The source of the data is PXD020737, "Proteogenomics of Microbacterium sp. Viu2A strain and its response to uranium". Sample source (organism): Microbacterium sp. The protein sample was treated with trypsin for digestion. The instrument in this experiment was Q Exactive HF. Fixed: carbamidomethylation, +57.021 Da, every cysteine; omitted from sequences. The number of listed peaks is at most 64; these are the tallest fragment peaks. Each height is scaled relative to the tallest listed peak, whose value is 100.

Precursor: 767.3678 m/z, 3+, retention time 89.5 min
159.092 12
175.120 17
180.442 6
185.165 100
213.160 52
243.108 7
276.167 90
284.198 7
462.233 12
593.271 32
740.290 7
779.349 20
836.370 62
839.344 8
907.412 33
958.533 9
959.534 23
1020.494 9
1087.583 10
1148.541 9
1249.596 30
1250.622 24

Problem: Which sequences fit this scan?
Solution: VLESEQEHVTQLAGWMADTR, 0.99

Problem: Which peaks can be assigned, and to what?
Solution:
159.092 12 immonium W
175.120 17 y1
180.442 6 ?
185.165 100 a2
213.160 52 b2
243.108 7 ?
276.167 90 y2
284.198 7 ?
462.233 12 y4
593.271 32 y5
740.290 7 ?
779.349 20 y6
836.370 62 y7
839.344 8 ?
907.412 33 y8
958.533 9 ?
959.534 23 ?
1020.494 9 y9
1087.583 10 ?
1148.541 9 y10
1249.596 30 y11
1250.622 24 ?

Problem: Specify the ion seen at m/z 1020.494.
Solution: You are looking at y9 at m/z 1020.494, which corresponds to the last 9 residues (LAGWMADTR), charge 1+.

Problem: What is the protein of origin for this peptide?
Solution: Glutamine--fructose-6-phosphate transaminase (Isomerizing) (glmS, A0ACD4B807, Microbacterium maritypicum), residues 449 to 468.